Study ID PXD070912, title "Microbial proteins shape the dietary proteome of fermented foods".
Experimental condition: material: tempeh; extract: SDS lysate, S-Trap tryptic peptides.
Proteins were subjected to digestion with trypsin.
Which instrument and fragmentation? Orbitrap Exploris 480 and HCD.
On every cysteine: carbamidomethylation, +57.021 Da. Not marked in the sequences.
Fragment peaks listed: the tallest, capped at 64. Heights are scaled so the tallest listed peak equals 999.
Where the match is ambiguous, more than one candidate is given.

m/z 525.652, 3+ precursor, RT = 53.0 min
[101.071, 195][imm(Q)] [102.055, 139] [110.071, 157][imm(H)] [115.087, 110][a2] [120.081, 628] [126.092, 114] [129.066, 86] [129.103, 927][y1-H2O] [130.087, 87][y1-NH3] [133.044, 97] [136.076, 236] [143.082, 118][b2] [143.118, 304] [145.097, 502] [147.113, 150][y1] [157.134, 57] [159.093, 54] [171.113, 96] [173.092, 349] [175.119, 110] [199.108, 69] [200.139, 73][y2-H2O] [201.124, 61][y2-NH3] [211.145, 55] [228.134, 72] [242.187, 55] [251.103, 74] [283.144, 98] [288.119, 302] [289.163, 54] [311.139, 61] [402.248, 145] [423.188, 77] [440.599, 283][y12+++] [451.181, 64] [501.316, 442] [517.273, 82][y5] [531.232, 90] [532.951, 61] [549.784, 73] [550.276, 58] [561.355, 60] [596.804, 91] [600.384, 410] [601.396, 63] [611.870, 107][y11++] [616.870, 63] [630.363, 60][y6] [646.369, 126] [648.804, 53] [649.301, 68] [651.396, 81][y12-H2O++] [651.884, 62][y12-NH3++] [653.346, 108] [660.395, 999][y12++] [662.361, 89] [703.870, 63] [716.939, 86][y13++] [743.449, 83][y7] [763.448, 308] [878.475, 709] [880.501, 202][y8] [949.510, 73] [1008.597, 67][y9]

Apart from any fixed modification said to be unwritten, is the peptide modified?
No reportable modification.

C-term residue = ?
K, lysine.

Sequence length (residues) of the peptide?
Length: 15 residues.

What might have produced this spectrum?
* AAIPTIKHLIQNGAK, 0.99